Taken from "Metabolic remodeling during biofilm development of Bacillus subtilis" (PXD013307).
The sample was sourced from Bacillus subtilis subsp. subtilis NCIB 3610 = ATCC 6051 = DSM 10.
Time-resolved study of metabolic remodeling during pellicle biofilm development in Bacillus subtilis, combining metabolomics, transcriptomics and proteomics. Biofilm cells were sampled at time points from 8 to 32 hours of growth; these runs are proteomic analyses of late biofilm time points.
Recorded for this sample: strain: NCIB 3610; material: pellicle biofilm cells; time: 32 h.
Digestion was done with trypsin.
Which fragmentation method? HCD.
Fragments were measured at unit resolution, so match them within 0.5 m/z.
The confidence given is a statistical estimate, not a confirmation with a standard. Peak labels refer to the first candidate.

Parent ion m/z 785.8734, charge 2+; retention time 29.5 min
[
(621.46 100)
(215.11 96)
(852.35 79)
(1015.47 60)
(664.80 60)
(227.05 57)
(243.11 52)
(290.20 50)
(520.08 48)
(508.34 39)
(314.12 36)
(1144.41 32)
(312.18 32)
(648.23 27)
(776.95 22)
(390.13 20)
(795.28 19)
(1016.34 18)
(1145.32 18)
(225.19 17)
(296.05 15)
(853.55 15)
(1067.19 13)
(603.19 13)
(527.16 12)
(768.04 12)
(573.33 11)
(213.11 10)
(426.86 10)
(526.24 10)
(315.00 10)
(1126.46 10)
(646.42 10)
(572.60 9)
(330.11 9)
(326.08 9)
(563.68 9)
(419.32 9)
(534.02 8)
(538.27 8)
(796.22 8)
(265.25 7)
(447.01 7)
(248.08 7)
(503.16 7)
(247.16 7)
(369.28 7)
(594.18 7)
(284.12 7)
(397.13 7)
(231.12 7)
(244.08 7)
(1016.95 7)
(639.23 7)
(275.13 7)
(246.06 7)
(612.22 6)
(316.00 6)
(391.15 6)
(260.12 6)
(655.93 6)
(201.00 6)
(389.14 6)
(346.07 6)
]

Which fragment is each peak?
621.46: y_10++, 215.11: a_2, 852.35: y_7, 1015.47: y_8, 664.80: y_11++, 243.11: b_2, 290.20: y_2, 520.08: y_4, 508.34: y_8++, 1144.41: y_9, 312.18: b_3-H2O, 648.23: y_5, 776.95: prec-H2O++, 795.28: y_6, 1016.34: y_8 isotope, 1145.32: y_9 isotope, 225.19: b_2-H2O, 426.86: y_7++ or b_4, 526.24: b_9++, 1126.46: y_9-H2O, 572.60: y_9++, 330.11: b_3, 419.32: y_3, 538.27: b_5-H2O, 796.22: y_6 isotope, 503.16: y_4-NH3

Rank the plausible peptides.
ELSPEYGFKTEDR - 99%

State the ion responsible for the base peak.
m/z 621.46 represents y_10++, namely the last 10 residues (PEYGFKTEDR), charge 2+.